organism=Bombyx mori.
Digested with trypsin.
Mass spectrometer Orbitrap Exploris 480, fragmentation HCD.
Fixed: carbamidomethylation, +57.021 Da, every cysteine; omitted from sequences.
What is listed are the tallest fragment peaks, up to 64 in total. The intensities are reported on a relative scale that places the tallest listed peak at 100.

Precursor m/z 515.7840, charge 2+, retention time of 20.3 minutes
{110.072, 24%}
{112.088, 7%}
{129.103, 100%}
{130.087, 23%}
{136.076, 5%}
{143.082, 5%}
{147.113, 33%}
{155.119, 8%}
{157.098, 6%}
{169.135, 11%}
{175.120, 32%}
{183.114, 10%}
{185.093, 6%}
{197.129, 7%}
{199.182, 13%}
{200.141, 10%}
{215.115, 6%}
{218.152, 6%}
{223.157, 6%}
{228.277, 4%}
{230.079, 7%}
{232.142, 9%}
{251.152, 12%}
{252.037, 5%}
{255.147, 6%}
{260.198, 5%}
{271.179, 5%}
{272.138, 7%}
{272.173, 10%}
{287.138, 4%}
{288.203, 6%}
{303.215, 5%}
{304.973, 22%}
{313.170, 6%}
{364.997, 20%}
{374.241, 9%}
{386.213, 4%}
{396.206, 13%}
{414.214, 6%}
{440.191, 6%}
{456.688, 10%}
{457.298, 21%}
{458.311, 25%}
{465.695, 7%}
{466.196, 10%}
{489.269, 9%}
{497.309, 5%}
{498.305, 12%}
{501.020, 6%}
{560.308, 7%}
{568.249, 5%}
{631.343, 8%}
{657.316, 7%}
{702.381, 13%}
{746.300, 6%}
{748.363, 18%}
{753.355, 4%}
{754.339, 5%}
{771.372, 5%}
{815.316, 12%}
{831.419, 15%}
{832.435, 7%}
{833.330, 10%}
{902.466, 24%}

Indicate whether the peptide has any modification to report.
No, none to report.

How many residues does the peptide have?
Its length is 10 residues.

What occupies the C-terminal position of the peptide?
K, lysine.

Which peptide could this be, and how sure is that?
KAEAAADNLK [99%]

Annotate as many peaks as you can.
m/z 129.103: y1-18
m/z 130.087: y1-17
m/z 147.113: y1
m/z 183.114: b2-17
m/z 200.141: b2
m/z 260.198: y2
m/z 374.241: y3
m/z 489.269: y4
m/z 560.308: y5
m/z 631.343: y6
m/z 657.316: b7
m/z 702.381: y7
m/z 753.355: b8-18
m/z 754.339: b8-17
m/z 771.372: b8
m/z 831.419: y8
m/z 902.466: y9

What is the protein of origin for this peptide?
Ubiquitin-like modifier-activating enzyme ATG7 (101745625, A0A8R1WLU5), residues 406 to 415 (other genes whose proteins hold it: 1).